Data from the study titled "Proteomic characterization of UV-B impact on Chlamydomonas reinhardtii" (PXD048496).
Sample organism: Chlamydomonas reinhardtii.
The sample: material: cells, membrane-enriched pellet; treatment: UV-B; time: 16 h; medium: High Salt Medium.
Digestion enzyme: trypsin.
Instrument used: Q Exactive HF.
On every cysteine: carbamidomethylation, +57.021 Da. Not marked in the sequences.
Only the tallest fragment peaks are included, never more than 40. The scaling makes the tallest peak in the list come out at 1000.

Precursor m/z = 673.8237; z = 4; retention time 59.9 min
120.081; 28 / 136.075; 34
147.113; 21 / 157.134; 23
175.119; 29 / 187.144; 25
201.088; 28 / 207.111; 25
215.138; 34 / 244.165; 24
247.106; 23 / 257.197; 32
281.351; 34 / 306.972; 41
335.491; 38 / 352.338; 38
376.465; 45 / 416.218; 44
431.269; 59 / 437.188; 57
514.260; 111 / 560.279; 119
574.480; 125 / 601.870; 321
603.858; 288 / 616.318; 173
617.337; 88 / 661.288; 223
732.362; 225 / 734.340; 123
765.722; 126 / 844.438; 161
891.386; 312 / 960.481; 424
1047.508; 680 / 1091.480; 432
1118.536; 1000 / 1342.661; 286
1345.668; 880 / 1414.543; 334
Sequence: RVEEM[Oxidation]TEAELEQLASEVDADKQR
Conf.: very high
Runners-up: none found
Formula: C109H182N32O45S; Precursor error: -0.0 ppm; Explained intensity: 59%; Cleavages seen: 13 of 22; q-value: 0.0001; Observed mass: 2691.266 Da
Annotation:
* 175.119 = y1
* 431.269 = y3
* 617.337 = y5
* 732.362 = y6
* 416.218 = y7^2
* 960.481 = y8
* 1047.508 = y9
* 1118.536 = y10
* 616.318 = y11^2
* 514.260 = b4
* 661.288 = b5
* 891.386 = b7
* 1091.480 = b9
* 1342.661 = y12-17
* 120.081 = b2-17^2
* 437.188 = b7-18^2
* 201.088 = internal-EA